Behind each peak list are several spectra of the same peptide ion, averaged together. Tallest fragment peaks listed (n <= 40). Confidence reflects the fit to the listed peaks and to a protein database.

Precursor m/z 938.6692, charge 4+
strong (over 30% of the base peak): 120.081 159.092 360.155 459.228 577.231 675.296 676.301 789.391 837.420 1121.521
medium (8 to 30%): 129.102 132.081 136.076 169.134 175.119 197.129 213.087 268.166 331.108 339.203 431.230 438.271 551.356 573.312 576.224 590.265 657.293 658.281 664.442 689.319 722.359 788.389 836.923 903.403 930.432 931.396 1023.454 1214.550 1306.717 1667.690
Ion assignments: y3 +FHK (431.230), y14 (1667.690), y16++ +GH (931.396), y18++ +AI (1023.454), y20++ +PV (1121.521), y21++ +W (1214.550), b5 (590.265), y1-H2O (129.102), b3-H2O (331.108), int PVA (268.166), int PVAIG (438.271), imm. F (120.081), imm. Y (136.076), imm. W (159.092)
First choice: C(+57.02)STLQFC(+57.02)DVGGVWPVAIGHPC(+57.02)YGC(+57.02)NEEGIGFHK
Assignment confidence: possible, 60%

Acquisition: Biological source: Escherichia coli. Fragmented using HCD.